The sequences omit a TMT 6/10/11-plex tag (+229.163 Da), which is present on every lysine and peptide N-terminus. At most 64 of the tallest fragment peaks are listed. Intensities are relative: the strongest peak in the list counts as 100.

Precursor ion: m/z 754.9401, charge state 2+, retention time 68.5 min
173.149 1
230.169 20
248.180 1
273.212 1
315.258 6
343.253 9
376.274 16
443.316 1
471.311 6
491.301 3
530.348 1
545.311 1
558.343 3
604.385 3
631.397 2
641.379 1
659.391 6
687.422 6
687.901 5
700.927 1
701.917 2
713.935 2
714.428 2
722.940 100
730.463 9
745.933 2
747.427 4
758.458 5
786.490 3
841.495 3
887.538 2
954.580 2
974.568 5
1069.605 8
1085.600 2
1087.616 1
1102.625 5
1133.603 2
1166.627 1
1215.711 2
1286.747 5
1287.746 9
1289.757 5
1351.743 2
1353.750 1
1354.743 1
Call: IQSTVM[+15.9949]LDK
Conf.: near certain, 99%
Elemental formula: C60[13C]8H119N13[15N]2O20S; Calculated monoisotopic mass: 1507.8686 Da; Precursor error: -1.9 ppm; Species: Homo sapiens; Neutral mass: 1507.866 Da; Termini: one end was not made by the enzyme
What each peak is:
- 722.940: precursor-CH4SO++
- 230.169: cleaved tag
- 376.274: y1
- 730.463: a5
- 343.253: b1
- 1069.605: b8-CH4SO
- 315.258: a1
- 687.422: y4-CH4SO
- 659.391: b4
- 471.311: b2
- 1102.625: y8-CH4SO
- 758.458: b5
- 974.568: y7-CH4SO
- 604.385: y3
- 558.343: b3
- 491.301: y2
- 786.490: y5-CH4SO
- 841.495: b6-CH4SO
- 887.538: y6-CH4SO
- 631.397: a4
- 1133.603: b8
- 745.933: precursor-H2O++
- 954.580: b7-CH4SO
- 641.379: b4-H2O
- 530.348: a3
- 1166.627: y8
- 443.316: a2

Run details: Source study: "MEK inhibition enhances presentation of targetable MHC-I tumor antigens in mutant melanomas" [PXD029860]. The specimen is from Homo sapiens. Experimental condition: strain: SK-MEL-28; material: melanoma cells. Digestion was done with trypsin. Instrument = Orbitrap Exploris 480; fragmentation = HCD.